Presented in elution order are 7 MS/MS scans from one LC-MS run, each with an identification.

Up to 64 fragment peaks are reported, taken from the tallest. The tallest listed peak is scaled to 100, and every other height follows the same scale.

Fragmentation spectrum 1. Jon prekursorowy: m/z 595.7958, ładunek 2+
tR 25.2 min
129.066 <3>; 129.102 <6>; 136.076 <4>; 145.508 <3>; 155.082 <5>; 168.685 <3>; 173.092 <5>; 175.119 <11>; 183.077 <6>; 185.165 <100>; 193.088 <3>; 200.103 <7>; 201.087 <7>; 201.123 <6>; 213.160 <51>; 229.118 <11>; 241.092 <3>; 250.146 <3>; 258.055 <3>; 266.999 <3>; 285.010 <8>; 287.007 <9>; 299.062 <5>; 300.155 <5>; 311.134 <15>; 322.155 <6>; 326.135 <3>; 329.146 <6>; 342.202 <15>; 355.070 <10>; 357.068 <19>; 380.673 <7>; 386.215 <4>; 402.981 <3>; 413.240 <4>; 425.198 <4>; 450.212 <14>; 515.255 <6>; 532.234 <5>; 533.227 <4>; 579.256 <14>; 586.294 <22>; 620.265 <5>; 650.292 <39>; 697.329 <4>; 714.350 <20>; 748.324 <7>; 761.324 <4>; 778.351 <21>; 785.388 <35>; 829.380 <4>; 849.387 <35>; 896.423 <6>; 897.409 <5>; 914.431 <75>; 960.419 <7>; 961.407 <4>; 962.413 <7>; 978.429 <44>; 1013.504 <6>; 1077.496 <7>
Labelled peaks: 173.092 [EA-CO internal] | 175.119 [y1] | 183.077 [EA-H2O internal] | 185.165 [a2] | 200.103 [AQ internal] | 201.087 [EA internal] | 201.123 [VE-CO internal] | 213.160 [b2] | 229.118 [VE internal] | 300.155 [VEA internal] | 311.134 [EAQ-H2O internal] | 322.155 [y2] | 329.146 [EAQ internal] | 342.202 [b3] | 380.673 [y6-H2O 2+] | 386.215 [y3-CH4SO] | 413.240 [b4] | 425.198 [y7 2+] | 450.212 [y3] | 515.255 [y4-CH4SO] | 579.256 [y4] | 586.294 [y5-CH4SO] | 650.292 [y5] | 714.350 [y6-CH4SO] | 761.324 [y6-NH3] | 778.351 [y6] | 785.388 [y7-CH4SO] | 849.387 [y7] | 914.431 [y8-CH4SO] | 960.419 [y8-H2O] | 961.407 [y8-NH3] | 978.429 [y8] | 1013.504 [y9-CH4SO] | 1077.496 [y9]
Proposed sequence: IVEAQAEQM[Oxidation]R, 99%
Mods: oxidation on M9; Precursor mass error: +0.8 ppm; Neutral mass: 1189.577 Da; Residues the ladder does not order: none

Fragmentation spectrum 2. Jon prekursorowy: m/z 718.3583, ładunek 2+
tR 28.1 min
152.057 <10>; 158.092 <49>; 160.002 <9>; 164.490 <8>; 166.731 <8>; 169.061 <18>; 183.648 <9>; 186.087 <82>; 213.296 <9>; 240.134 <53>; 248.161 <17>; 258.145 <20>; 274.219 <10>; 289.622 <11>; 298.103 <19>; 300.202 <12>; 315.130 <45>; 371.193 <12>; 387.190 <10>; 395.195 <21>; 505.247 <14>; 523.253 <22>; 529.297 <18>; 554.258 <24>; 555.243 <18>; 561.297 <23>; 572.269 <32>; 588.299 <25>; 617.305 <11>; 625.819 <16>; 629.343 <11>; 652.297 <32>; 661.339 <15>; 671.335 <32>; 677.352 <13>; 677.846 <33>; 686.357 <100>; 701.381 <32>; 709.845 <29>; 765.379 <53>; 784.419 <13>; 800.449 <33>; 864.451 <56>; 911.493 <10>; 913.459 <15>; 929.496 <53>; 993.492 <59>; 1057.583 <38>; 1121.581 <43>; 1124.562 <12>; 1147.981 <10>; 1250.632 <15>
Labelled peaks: 158.092 [a2] | 169.061 [b2-NH3] | 186.087 [b2] | 240.134 [EK-H2O internal] | 248.161 [y2] | 258.145 [EK internal] | 298.103 [b3-NH3] | 315.130 [b3] | 371.193 [IEQ internal] | 387.190 [EKE internal] | 395.195 [y3] | 505.247 [y4-H2O] | 523.253 [y4] | 529.297 [y9-CH4SO 2+] | 554.258 [b5-H2O] | 555.243 [b5-NH3] | 561.297 [y9 2+] | 572.269 [b5] | 588.299 [y5-CH4SO] | 617.305 [y10-NH3 2+] | 625.819 [y10 2+] | 652.297 [y5] | 661.339 [y11 2+] | 671.335 [b6] | 686.357 [precursor-CH4SO 2+] | 701.381 [y6-CH4SO] | 709.845 [precursor-NH3 2+] | 765.379 [y6] | 784.419 [b7] | 800.449 [y7-CH4SO] | 864.451 [y7] | 913.459 [b8] | 929.496 [y8-CH4SO] | 993.492 [y8] | 1057.583 [y9-CH4SO] | 1121.581 [y9] | 1124.562 [b10-CH4SO] | 1250.632 [y10]
Proposed sequence: NAEKEVIEQM[Oxidation]TK, 99%
Mods: oxidation on M10; Precursor mass error: -0.3 ppm; Neutral mass: 1434.702 Da; Residues the ladder does not order: T11-K12

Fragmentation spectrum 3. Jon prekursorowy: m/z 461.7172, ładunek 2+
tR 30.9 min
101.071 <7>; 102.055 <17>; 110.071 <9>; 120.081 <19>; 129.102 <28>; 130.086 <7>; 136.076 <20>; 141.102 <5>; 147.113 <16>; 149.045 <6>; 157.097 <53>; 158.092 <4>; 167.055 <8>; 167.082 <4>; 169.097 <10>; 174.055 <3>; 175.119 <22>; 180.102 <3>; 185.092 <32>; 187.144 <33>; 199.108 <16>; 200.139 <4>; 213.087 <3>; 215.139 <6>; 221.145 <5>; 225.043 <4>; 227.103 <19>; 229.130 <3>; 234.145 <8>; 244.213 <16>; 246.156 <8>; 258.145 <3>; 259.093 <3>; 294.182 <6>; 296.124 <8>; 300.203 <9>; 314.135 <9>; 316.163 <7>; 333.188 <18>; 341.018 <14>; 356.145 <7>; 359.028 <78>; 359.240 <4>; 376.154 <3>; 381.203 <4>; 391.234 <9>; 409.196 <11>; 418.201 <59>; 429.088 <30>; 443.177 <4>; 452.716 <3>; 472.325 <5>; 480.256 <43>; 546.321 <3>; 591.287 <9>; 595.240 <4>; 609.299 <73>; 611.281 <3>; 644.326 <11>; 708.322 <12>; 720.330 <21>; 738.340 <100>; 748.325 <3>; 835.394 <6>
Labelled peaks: 102.055 [E immonium] | 120.081 [F immonium] | 157.097 [a2] | 158.092 [y1-NH3] | 167.082 [b2-H2O] | 175.119 [y1] | 185.092 [b2] | 199.108 [PE-CO internal] | 227.103 [PE internal] | 229.130 [y2-NH3] | 246.156 [y2] | 259.093 [EE internal] | 296.124 [b3-H2O] | 314.135 [b3] | 316.163 [y3-NH3] | 333.188 [y3] | 356.145 [PEE internal] | 409.196 [y7-H2O 2+] | 418.201 [y7 2+] | 443.177 [b4] | 452.716 [precursor-H2O 2+] | 480.256 [y4] | 591.287 [y5-H2O] | 609.299 [y5] | 720.330 [y6-H2O] | 738.340 [y6] | 835.394 [y7]
Proposed sequence: SPEEFSAR, 99%
Mods: none; Precursor mass error: +0.7 ppm; Neutral mass: 921.420 Da; Residues the ladder does not order: none

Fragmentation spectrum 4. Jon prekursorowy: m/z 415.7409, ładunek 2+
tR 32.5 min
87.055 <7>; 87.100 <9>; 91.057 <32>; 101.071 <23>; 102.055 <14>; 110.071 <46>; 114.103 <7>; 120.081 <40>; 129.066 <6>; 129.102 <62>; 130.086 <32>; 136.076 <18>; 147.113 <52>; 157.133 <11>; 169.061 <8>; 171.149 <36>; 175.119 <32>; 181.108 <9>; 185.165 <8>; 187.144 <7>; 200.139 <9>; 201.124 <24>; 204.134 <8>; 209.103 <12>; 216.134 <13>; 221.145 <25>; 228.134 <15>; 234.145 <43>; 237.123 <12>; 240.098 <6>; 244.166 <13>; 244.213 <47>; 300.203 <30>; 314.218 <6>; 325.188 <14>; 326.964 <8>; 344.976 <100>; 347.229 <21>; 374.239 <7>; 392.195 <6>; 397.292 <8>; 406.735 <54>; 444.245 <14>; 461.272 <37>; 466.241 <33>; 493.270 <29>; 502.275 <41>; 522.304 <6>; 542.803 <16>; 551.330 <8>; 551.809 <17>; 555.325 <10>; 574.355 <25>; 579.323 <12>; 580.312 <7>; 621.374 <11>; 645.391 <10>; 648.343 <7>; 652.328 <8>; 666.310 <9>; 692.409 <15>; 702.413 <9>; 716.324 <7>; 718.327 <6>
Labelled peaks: 87.055 [N immonium] | 101.071 [a1] | 129.102 [y1-H2O] | 130.086 [y1-NH3] | 147.113 [y1] | 169.061 [b2-NH3] | 216.134 [y2-H2O] | 234.145 [y2] | 240.098 [b3-NH3] | 347.229 [y3] | 406.735 [precursor-H2O 2+] | 444.245 [y4-NH3] | 461.272 [y4] | 466.241 [b5-H2O] | 574.355 [y5] | 579.323 [b6-H2O] | 580.312 [b6-NH3] | 645.391 [y6] | 702.413 [y7]
Proposed sequence: QGALNLSK, 99%
Mods: none; Precursor mass error: +1.8 ppm; Neutral mass: 829.467 Da; Residues the ladder does not order: none

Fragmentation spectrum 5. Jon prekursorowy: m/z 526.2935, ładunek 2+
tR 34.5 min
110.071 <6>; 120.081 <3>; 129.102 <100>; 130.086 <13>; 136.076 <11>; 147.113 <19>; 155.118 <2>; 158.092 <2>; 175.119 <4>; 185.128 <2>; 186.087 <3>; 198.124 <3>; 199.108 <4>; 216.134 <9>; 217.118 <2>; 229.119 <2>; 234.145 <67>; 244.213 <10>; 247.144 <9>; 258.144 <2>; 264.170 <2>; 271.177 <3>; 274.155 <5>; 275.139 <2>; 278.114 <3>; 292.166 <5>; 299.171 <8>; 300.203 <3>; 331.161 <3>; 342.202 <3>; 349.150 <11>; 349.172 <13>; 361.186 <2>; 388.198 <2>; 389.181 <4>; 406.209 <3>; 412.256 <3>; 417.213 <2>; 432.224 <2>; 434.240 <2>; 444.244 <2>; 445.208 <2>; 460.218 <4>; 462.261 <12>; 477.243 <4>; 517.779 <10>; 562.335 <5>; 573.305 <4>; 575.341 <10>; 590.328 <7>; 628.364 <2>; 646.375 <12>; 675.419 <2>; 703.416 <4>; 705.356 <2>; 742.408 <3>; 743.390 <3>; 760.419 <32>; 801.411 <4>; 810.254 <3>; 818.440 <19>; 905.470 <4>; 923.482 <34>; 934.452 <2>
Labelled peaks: 129.102 [y1-H2O] | 130.086 [y1-NH3] | 136.076 [Y immonium] | 147.113 [y1] | 158.092 [NA-CO internal] | 185.128 [AL internal] | 186.087 [NA internal] | 216.134 [y2-H2O] | 217.118 [y2-NH3] | 229.119 [LD internal] | 234.145 [y2] | 264.170 [a2] | 274.155 [b2-H2O] | 275.139 [b2-NH3] | 278.114 [YN internal] | 292.166 [b2] | 299.171 [NAL internal] | 331.161 [y3-H2O] | 342.202 [LLD internal] | 349.150 [YNA internal] | 349.172 [y3] | 388.198 [b3-H2O] | 389.181 [b3-NH3] | 406.209 [b3] | 412.256 [NALL internal] | 444.244 [y4-H2O] | 460.218 [b4-NH3] | 462.261 [y4] | 477.243 [b4] | 517.779 [precursor-NH3 2+] | 562.335 [a5] | 573.305 [b5-NH3] | 575.341 [y5] | 590.328 [b5] | 628.364 [y6-H2O] | 646.375 [y6] | 675.419 [a6] | 703.416 [b6] | 742.408 [y7-H2O] | 743.390 [y7-NH3] | 760.419 [y7] | 801.411 [b7-NH3] | 818.440 [b7] | 905.470 [b8] | 923.482 [y8]
Proposed sequence: KYNALLDSK, 99%
Mods: none; Precursor mass error: +1.4 ppm; Neutral mass: 1050.572 Da; Residues the ladder does not order: none

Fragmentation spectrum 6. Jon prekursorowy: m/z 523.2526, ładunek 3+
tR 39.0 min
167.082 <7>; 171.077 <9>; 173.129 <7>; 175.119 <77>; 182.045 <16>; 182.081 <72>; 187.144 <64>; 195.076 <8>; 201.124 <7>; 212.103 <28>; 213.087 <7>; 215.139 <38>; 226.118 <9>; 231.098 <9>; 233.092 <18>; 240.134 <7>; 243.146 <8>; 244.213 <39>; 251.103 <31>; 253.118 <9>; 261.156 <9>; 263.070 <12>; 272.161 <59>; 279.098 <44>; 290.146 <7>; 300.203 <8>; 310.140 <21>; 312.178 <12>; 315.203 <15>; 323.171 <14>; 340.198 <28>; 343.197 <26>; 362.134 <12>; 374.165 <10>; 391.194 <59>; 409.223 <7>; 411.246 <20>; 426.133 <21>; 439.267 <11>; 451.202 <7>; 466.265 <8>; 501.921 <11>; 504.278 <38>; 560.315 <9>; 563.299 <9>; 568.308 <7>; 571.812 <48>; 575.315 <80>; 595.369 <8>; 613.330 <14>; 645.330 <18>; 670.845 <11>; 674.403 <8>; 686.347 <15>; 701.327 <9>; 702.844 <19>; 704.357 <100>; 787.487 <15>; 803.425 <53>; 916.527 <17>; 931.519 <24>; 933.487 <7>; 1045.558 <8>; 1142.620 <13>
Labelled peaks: 175.119 [y1] | 187.144 [IT-CO internal] | 212.103 [PN internal] | 215.139 [IT internal] | 243.146 [NK internal] | 251.103 [a2] | 263.070 [DM[Oxidation] internal] | 279.098 [b2] | 290.146 [y2] | 340.198 [PNK internal] | 362.134 [b3-CH4SO] | 374.165 [y3-NH3] | 391.194 [y3] | 426.133 [b3] | 439.267 [PNKV internal] | 466.265 [y8 2+] | 501.921 [precursor-CH4SO 3+] | 504.278 [y4] | 563.299 [y10-NH3 2+] | 568.308 [PNKVE internal] | 571.812 [y10 2+] | 575.315 [y5] | 613.330 [y11-CH4SO 2+] | 645.330 [y11 2+] | 670.845 [y12-CH4SO 2+] | 686.347 [y6-H2O] | 701.327 [b6-CH4SO] | 702.844 [y12 2+] | 704.357 [y6] | 803.425 [y7] | 931.519 [y8] | 1045.558 [y9] | 1142.620 [y10]
Proposed sequence: YDM[Oxidation]PNKVEAITDR, 99%
Mods: oxidation on M3; Precursor mass error: +0.7 ppm; Neutral mass: 1566.736 Da; Residues the ladder does not order: none

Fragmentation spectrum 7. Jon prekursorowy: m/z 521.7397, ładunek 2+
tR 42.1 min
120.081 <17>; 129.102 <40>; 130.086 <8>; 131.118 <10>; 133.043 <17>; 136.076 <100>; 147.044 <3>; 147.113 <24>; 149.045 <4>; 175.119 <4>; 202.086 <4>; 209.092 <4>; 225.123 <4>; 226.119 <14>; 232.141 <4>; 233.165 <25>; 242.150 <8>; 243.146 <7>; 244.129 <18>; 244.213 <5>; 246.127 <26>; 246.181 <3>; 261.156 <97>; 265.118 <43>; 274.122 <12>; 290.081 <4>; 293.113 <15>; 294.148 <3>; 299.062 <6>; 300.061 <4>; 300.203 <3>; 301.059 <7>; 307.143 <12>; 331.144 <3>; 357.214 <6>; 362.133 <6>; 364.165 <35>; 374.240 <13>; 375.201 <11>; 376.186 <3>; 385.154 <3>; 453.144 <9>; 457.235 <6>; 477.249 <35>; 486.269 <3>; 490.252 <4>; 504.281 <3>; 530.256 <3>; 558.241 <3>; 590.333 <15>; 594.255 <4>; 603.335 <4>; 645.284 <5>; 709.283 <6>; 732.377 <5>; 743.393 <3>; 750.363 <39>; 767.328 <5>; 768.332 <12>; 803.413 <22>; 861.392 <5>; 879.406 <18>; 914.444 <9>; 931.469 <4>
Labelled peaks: 129.102 [y1-H2O] | 130.086 [y1-NH3] | 133.043 [C(cam) immonium] | 136.076 [Y immonium] | 147.113 [y1] | 246.127 [C[Carbamidomethyl]I-CO internal] | 265.118 [a2] | 274.122 [C[Carbamidomethyl]I internal] | 290.081 [EC[Carbamidomethyl] internal] | 293.113 [b2] | 307.143 [y2] | 331.144 [IGC[Carbamidomethyl] internal] | 364.165 [y3] | 453.144 [b3] | 477.249 [y4] | 590.333 [y5] | 750.363 [y6] | 861.392 [y7-H2O] | 879.406 [y7]
Proposed sequence: YEC[Carbamidomethyl]IIGC[Carbamidomethyl]K, 99%
Mods: carbamidomethylation on C3 and carbamidomethylation on C7; Precursor mass error: +2.4 ppm; Neutral mass: 1041.465 Da; Residues the ladder does not order: none

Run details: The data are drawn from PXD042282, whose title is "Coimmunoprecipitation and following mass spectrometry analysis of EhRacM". The sample under study is from Entamoeba histolytica HM-1:IMSS. DSP crosslinking, anti-HA agarose immunoprecipitation, HA-peptide elution; SP3 cleanup, reduction/alkylation, on-bead trypsin digestion; nanoLC C18 reverse-phase, Orbitrap Fusion Lumos DDA with HCD; Mascot/Scaffold search. Recorded for this sample: strain: HM-1:IMSS; material: trophozoites; genotype: HA-EhRacM overexpression; treatment: DSP crosslinking; medium: BIS medium; extract: anti-HA co-immunoprecipitation eluate. Protease: trypsin. Which instrument? Orbitrap Fusion Lumos.